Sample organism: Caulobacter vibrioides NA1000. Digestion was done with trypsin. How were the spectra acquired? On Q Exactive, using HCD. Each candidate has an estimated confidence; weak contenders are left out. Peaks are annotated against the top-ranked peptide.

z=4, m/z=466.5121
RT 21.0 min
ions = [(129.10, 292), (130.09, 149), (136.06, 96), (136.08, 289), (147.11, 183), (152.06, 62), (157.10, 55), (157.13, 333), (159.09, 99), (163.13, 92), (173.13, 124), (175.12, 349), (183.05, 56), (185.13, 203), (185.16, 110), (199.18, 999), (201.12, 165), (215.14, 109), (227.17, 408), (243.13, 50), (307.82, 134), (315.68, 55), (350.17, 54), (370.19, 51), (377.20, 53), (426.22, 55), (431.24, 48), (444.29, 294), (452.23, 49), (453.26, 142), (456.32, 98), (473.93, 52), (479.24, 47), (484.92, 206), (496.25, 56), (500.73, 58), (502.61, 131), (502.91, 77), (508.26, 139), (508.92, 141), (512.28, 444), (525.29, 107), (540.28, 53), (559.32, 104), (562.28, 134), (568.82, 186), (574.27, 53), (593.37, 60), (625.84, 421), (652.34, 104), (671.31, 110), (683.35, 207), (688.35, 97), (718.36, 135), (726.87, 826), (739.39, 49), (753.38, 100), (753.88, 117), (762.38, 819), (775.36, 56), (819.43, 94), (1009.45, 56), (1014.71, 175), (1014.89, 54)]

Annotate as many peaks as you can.
y1+: 175.12
y4+: 444.29
y5+: 559.32
y9++: 512.28
y10++: 568.82
y11++: 625.84
y12++: 683.35
y13++: 726.87
y13+++: 484.92
y14++: 762.38
b2+: 227.17
y13-NH3++: 718.36
y14-H2O++: 753.38
y14-NH3++: 753.88
a2+: 199.18
internal-VG-CO: 129.10
internal-VG: 157.10
internal-LA-CO: 157.13
internal-LA: 185.13

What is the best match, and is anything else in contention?
LLLASDNLGNRHDLVGR
Probability correct: 99%